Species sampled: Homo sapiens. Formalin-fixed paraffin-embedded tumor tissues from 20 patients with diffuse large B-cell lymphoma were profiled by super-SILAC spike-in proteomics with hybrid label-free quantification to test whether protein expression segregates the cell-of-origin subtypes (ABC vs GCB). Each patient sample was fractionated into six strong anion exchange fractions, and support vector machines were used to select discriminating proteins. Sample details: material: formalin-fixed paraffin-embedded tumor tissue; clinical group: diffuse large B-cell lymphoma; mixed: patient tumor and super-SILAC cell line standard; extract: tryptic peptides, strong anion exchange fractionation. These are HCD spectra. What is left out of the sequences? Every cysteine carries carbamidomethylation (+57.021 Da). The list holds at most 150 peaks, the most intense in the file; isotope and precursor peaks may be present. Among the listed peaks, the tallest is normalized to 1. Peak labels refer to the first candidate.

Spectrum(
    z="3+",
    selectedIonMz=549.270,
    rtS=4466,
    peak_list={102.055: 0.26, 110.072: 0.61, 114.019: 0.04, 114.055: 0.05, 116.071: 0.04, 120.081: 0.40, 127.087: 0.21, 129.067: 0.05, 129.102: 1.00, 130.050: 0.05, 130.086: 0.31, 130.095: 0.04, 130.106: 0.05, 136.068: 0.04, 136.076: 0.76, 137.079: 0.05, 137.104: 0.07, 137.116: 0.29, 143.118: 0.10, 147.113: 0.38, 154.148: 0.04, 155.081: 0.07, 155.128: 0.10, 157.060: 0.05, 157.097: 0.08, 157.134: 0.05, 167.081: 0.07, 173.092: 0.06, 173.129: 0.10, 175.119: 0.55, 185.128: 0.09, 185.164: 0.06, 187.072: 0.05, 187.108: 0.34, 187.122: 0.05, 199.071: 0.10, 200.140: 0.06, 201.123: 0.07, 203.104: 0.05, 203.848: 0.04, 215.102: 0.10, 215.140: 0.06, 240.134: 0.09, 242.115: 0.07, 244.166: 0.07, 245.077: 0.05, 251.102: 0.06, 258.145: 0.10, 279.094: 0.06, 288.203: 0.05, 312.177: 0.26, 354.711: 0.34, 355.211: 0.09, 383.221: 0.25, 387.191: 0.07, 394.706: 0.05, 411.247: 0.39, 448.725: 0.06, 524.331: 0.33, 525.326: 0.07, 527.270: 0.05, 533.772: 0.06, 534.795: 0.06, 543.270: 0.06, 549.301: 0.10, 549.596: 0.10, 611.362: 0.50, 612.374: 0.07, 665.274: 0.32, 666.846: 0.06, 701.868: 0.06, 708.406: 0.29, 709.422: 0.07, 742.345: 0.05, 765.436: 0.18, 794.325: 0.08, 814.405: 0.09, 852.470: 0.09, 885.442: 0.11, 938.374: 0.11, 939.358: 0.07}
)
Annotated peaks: 175.119 [y1]; 312.177 [y2]; 411.247 [y3]; 524.331 [y4]; 611.362 [y5]; 354.711 [y6++]; 765.436 [y7]; 383.221 [y7++]; 852.470 [y8]; 258.145 [b2]; 387.191 [b3]; 665.274 [b5]; 794.325 [b6]; 938.374 [b8]; 240.134 [b2-H2O]; 127.087 [int. GP-CO]; 155.081 [int. GP]; 173.129 [int. SI-CO]; 201.123 [int. SI]; 242.115 [int. SGP]; 245.077 [int. DE]; 102.055 [imm E]; 110.072 [imm H]; 136.076 [imm Y]; 137.079 [imm Y isotope]; 355.211 [y6++ isotope]
Peptide call: KQ[Deamidated]EYDESGPSIVHR
How sure: 90%
Elemental formula: C70H108N20O26
Share of listed intensity explained: 50%
Backbone bonds with an ion: 11 of 13
Neutral mass: 1644.788 Da
Residues whose order the peaks leave open: K1-Q2, Y4-D5